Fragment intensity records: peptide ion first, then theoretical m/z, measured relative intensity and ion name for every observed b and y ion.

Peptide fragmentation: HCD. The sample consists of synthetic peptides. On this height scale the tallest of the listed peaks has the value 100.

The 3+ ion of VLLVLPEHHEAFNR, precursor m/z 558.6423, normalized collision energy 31
175.119 2 y1
213.160 48 b2
289.162 1 y2
326.244 16 b3
387.188 3 y6(2+)
425.312 3 b4
436.230 2 y3
455.718 15 y7(2+)
507.267 5 y4
520.239 3 y8(2+)
568.765 100 y9(2+)
625.307 54 y10(2+)
636.310 7 y5
674.841 23 y11(2+)
731.383 43 y12(2+)
773.369 14 y6
787.926 7 y13(2+)
910.428 6 y7
1039.470 3 y8
1136.523 20 y9
1249.607 2 y10

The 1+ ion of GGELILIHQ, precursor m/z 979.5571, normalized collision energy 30
147.076 10 y1
244.093 12 b3
284.135 100 y2
357.177 39 b4
397.219 29 y3
470.261 51 b5
510.303 18 y4
583.345 55 b6
623.388 5 y5
696.429 13 b7
736.472 2 y6
833.488 25 b8

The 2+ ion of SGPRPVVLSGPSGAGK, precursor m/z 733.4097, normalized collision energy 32
147.113 20 y1
204.134 100 y2
275.171 40 y3
332.193 40 y4
398.215 20 b4
516.278 40 y6
573.299 40 y7
660.331 40 y8
693.404 40 b7
773.415 20 y9
806.488 80 b8
893.520 60 b9
950.542 80 b10
1068.605 40 y12
1134.627 20 b12
1191.648 40 b13
1262.685 60 b14
1319.707 40 b15

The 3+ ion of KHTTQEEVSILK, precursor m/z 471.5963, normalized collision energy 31
147.113 51 y1
230.660 3 y4(2+)
234.632 5 b4(2+)
260.197 67 y2
266.161 22 b2
280.194 4 y5(2+)
298.661 6 b5(2+)
363.182 16 b6(2+)
367.209 13 b3
373.281 17 y3
427.704 23 b7(2+)
460.313 100 y4
468.257 8 b4
477.238 8 b8(2+)
520.754 9 b9(2+)
523.790 1 y9(2+)
559.381 71 y5
577.296 1 b10(2+)
596.315 12 b5
633.838 1 b11(2+)
642.843 1 y11(2+)
688.424 49 y6
725.358 13 b6
817.467 37 y7
854.400 16 b7
945.525 3 y8
953.469 2 b8
1040.501 7 b9
1153.585 4 b10

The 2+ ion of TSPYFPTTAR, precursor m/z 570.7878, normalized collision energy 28
189.087 8 b2
346.690 3 y6(2+)
448.251 1 y4
449.203 1 b4
476.748 100 y8(2+)
520.264 4 y9(2+)
545.304 53 y5
596.271 1 b5
692.373 36 y6
855.436 12 y7
952.489 18 y8

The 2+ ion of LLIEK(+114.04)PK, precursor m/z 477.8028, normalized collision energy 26
227.175 40 b2
244.166 8 y2
340.259 2 b3
364.719 12 y5(2+)
421.261 4 y6(2+)
469.302 1 b4
486.303 13 y3
615.346 34 y4
711.440 2 b5
728.430 100 y5
841.514 16 y6

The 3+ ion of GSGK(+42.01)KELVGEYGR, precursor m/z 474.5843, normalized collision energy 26
145.061 4 b2
175.119 1 y1
232.140 4 y2
291.138 3 y5(2+)
315.166 2 b6(2+)
340.672 4 y6(2+)
371.708 6 b7(2+)
372.188 3 b4
395.204 21 y3
421.243 2 b8(2+)
500.283 2 b5
524.246 9 y4
525.783 3 y9(2+)
581.268 100 y5
610.835 2 y10(2+)
629.325 9 b6
639.346 15 y11(2+)
680.336 17 y6
742.409 28 b7
793.420 2 y7
841.478 4 b8
898.499 1 b9
922.463 2 y8

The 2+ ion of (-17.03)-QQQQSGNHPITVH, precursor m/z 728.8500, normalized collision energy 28
156.077 100 y1
240.098 16 b2
255.145 18 y2
356.193 22 y3
368.156 30 b3
469.277 4 y4
481.246 5 y9(2+)
496.215 14 b4
545.275 7 y10(2+)
566.330 54 y5
583.247 11 b5
601.781 1 b11(2+)
609.305 6 y11(2+)
703.389 11 y6
754.311 1 b7
817.432 5 y7
891.370 35 b8
961.485 26 y9
988.423 2 b9
1089.544 5 y10
1101.507 15 b10
1202.555 12 b11
1301.623 29 b12

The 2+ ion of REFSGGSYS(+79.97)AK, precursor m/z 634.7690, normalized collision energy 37
147.113 54 y1
218.150 17 y2
286.151 6 b2
361.167 4 b7(2+)
433.219 11 b3
520.251 15 b4
577.273 49 b5
634.294 57 b6
721.326 100 b7
884.390 25 b8

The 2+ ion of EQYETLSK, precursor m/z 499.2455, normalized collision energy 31
147.113 24 y1
234.145 100 y2
258.108 14 b2
347.229 39 y3
370.695 9 y6(2+)
421.172 2 b3
448.277 73 y4
577.319 58 y5
740.383 100 y6
868.441 1 y7